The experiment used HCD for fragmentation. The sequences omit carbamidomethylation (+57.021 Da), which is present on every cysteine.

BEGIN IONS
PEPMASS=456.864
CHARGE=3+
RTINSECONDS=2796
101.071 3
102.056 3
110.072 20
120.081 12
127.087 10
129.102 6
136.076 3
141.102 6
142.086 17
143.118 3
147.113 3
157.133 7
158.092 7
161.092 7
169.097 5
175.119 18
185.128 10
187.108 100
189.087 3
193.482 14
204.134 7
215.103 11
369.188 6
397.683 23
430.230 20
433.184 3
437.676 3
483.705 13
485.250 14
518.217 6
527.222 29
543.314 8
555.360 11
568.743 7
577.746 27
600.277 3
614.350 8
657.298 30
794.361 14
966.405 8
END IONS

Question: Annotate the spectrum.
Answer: y1 +R = 175.119, y3 +YF = 485.250, y4 +D = 600.277, y5 +G = 657.298, y6 +H = 794.361, y6²⁺ = 397.683, y8 +GD = 966.405, y8²⁺ = 483.705, y9²⁺ +S = 527.222, y10²⁺ +T = 577.746, b2 +DV = 215.103, y1-NH3 = 158.092, y9-H2O²⁺ = 518.217, y10-H2O²⁺ = 568.743, a2 = 187.108, int(TS-CO) = 161.092, int(TS) = 189.087, H immonium = 110.072, F immonium = 120.081, Y immonium = 136.076

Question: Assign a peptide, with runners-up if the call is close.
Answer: DVTSGDHGDYFR
Conf.: almost certain, 99%
Next best: -

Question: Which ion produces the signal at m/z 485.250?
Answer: The signal at m/z 485.250 corresponds to y3, namely the last 3 residues (YFR), charge 1+.